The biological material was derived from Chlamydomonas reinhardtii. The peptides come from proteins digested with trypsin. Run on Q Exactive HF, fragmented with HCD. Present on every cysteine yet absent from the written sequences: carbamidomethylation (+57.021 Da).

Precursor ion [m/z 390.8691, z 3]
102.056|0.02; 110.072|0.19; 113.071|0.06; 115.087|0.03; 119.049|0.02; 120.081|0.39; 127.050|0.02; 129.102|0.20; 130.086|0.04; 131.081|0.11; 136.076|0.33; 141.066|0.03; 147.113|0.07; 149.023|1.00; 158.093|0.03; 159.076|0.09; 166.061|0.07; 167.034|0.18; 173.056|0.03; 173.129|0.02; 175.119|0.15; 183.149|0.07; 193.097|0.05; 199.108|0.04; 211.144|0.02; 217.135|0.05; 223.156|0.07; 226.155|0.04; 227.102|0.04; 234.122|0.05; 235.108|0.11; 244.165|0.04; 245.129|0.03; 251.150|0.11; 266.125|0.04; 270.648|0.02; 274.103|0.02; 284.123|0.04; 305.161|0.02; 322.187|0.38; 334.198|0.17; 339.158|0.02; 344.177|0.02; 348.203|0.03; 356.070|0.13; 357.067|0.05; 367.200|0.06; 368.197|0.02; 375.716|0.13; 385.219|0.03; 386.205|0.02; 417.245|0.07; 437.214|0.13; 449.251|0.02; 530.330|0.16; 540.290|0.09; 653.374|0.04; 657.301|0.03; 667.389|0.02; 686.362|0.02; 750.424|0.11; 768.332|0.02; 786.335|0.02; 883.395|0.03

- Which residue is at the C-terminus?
  The residue is lysine (K).

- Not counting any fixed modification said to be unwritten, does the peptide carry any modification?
  No, none to report.

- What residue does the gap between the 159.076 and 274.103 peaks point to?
  Observed 115.027, residue mass 115.027, matched to aspartate (D).

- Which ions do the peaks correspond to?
  147.113 → y1 +K
540.290 → y4 +HQQ
270.648 → y4(2+)
653.374 → y5 +L
750.424 → y6 +P
375.716 → y6(2+)
449.251 → y7(2+) +F
159.076 → b2 +TG
274.103 → b3 +D
129.102 → y1-H2O
130.086 → y1-NH3
385.219 → y3-H2O
386.205 → y3-NH3
367.200 → y6-NH3(2+)
141.066 → b2-H2O
131.081 → a2
348.203 → internal-PLH
110.072 → H immonium
120.081 → F immonium

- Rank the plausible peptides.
  TGDFPLHQQK [high, 99%]
Apparently also in the isolation window: GTKPEGYDFR [z=3] - y1 175.119, y2 322.187, y3 437.214, y5 657.301, y6 786.335, y7 883.395